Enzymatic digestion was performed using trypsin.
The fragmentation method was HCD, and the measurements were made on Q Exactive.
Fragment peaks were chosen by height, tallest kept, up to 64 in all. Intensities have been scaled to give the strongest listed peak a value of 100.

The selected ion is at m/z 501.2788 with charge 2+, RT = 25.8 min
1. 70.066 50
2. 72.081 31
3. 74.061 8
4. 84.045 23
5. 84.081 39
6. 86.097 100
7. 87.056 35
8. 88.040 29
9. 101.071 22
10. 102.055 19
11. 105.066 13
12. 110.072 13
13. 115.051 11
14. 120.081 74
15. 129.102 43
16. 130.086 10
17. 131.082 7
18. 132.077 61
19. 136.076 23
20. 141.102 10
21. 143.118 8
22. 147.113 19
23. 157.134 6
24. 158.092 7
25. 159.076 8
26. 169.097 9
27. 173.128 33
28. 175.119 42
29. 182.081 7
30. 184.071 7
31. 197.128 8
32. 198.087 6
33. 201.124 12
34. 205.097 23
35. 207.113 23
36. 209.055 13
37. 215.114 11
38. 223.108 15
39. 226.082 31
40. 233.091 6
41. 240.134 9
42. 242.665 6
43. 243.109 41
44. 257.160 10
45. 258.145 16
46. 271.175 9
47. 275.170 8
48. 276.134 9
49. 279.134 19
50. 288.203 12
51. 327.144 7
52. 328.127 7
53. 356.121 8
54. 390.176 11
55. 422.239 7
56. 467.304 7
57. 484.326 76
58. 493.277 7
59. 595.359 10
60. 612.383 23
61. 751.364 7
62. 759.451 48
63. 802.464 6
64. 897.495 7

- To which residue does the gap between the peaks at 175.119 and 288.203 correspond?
  The residue matching the gap of 113.084 is leucine or isoleucine (L/I), residue mass 113.084.

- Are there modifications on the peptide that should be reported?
  No, nothing to report.

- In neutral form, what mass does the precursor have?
  Evaluating 2 × (m/z − 1.00728) gives 1000.543 Da.

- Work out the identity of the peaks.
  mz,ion
175.119,y1+ +R
288.203,y2+ +L
484.326,y4+ +PV
242.665,y4++
612.383,y5+ +Q
759.451,y6+ +F
243.109,b2+ +NQ
390.176,b3+ +F
158.092,y1-NH3+
271.175,y2-NH3+
595.359,y5-NH3+
226.082,b2-NH3+
87.056,a1+
215.114,a2+
197.128,internal PV
276.134,internal QF
70.066,imm P
72.081,imm V
84.045,imm Q-NH3
86.097,imm L/I
101.071,imm Q
120.081,imm F

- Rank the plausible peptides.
  NQFQPVLR
How sure: very high